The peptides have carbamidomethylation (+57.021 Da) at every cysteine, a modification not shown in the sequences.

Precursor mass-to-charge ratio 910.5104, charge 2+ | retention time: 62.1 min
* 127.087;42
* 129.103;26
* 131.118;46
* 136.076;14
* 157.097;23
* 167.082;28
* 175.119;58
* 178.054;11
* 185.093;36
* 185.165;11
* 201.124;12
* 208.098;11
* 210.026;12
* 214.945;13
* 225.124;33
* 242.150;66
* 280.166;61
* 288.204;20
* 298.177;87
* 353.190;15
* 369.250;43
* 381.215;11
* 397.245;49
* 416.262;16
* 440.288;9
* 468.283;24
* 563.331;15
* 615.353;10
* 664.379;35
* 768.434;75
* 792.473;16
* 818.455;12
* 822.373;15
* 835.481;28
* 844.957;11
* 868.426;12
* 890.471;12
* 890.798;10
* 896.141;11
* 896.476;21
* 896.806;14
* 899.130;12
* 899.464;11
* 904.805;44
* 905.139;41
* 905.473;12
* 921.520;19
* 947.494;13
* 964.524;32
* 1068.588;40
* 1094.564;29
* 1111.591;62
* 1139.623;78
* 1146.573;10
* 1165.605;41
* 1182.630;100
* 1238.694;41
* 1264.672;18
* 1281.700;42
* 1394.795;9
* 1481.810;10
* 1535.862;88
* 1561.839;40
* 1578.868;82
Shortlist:
#1 IQPSLVAFEK(+43.01)TFQLR 90%
Mods: carbamylation on K10 | Chemical formula: C84H134N22O23 | Calculated mass: 1818.9992 Da | Cleavages seen: 13 of 14 | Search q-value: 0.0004 | Species: Candidatus Nitrospira
Assigned peaks: 175.119: y_1 +R | 288.204: y_2 +L | 416.262: y_3 +Q | 563.331: y_4 +F | 664.379: y_5 +T | 835.481: y_6 +K(+43.01) | 964.524: y_7 +E | 1111.591: y_8 +F | 1182.630: y_9 +A | 1281.700: y_10 +V | 1394.795: y_11 +L | 1481.810: y_12 +S | 1578.868: y_13 +P | 242.150: b_2 +IQ | 818.455: y_6-NH3 | 947.494: y_7-NH3 | 1094.564: y_8-NH3 | 1165.605: y_9-NH3 | 1264.672: y_10-NH3 | 1561.839: y_13-NH3 | 844.957: y_14-H2O++ | 225.124: b_2-NH3 | 1139.623: b_10-NH3 | 157.097: internal-PS-CO | 167.082: internal-PS-H2O | 185.093: internal-PS | 201.124: internal-SL | 280.166: internal-PSL-H2O | 298.177: internal-PSL | 397.245: internal-PSLV | 468.283: internal-PSLVA | 615.353: internal-PSLVAF

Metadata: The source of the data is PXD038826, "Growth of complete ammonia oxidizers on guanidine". The specimen is from Candidatus Nitrospira inopinata. Peptides were generated by digestion with trypsin. How were the spectra acquired? On Q Exactive HF, using HCD.